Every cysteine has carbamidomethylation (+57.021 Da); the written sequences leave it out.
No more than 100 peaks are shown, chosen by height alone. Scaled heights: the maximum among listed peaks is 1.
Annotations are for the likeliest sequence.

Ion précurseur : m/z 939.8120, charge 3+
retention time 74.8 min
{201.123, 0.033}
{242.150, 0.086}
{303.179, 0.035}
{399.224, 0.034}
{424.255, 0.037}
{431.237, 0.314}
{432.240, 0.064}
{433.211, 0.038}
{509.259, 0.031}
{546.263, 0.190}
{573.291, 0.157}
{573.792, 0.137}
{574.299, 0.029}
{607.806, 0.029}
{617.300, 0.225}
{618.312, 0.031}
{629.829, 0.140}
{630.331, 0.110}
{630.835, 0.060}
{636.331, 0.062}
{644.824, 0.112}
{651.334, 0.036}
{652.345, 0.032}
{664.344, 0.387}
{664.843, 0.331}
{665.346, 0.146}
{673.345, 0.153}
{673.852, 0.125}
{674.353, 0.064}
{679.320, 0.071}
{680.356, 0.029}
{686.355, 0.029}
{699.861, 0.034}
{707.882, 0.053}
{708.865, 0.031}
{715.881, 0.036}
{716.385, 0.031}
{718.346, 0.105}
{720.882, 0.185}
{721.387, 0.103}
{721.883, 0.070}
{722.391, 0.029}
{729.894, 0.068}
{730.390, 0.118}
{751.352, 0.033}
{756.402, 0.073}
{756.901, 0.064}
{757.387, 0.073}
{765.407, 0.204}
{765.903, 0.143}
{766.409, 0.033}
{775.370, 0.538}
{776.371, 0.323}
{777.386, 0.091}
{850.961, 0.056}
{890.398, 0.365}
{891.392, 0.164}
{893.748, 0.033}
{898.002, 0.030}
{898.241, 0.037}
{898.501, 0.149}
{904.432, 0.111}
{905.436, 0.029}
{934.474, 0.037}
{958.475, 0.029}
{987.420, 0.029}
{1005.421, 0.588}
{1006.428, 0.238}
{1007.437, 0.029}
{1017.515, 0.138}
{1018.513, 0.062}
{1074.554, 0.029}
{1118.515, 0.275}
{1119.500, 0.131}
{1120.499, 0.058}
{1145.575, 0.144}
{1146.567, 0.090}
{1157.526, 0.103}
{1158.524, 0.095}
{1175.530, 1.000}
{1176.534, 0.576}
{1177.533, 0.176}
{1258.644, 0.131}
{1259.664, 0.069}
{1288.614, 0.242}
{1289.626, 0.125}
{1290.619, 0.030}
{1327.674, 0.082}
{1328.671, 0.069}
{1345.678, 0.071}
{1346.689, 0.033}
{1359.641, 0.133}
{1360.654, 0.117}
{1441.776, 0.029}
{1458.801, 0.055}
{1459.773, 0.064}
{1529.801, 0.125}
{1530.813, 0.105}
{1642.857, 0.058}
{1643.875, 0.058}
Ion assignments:
1175.530: y11
1005.421: y9
1176.534: y11 isotope
775.370: y7
664.344: b13-18^2+
890.398: y8
664.843: b13-18^2+ isotope
776.371: y7 isotope
431.237: y3
1118.515: y10
1288.614: y12
1006.428: y9 isotope
617.300: y5
765.407: b15^2+
546.263: y4
720.882: b14-18^2+
1177.533: y11 2nd isotope
573.291: b11^2+
673.345: b13^2+
898.501: b18-17^2+
665.346: b13-18^2+ 2nd isotope
1145.575: b11
765.903: b15^2+ isotope
629.829: b12^2+
1017.515: b10
573.792: b11^2+ isotope
1359.641: y13
1258.644: b12
1529.801: b15
1289.626: y12 isotope
673.852: b13^2+ isotope
730.390: b14^2+ isotope
1360.654: y13 isotope
904.432: b9
630.331: b12^2+ isotope
1530.813: b15 isotope
718.346: y6
721.387: b14-18^2+ isotope
1157.526: y11-18
1158.524: y11-18 isotope
242.150: b3
1327.674: b13-18
756.402: b15-18^2+
1345.678: b13
679.320: b7
721.883: b14-18^2+ 2nd isotope
1328.671: b13-18 isotope
729.894: b14^2+
432.240: y3 isotope
674.353: b13^2+ 2nd isotope
756.901: b15-18^2+ isotope
1018.513: b10 isotope
630.835: b12^2+ 2nd isotope
303.179: y2
399.224: int(IGLD)
201.123: int(LS)
1346.689: b13 isotope
766.409: b15^2+ 2nd isotope
509.259: b10^2+
1290.619: y12 2nd isotope
898.002: b18-18^2+
905.436: b9 isotope
722.391: b14-18^2+ 3rd isotope
1007.437: y9 2nd isotope
987.420: y9-18
Suggested sequence: AAVQGDHPQLQLSLAIGLDDGTADQQR
Assignment confidence: 99%
Calculated mass: 2816.4053 Da
Matched intensity: 85%
Bond coverage: 19 of 26
Species: Homo sapiens
Precursor neutral mass: 2816.414 Da

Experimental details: This one is from Homo sapiens. Digested with trypsin. Fragmentation type: HCD.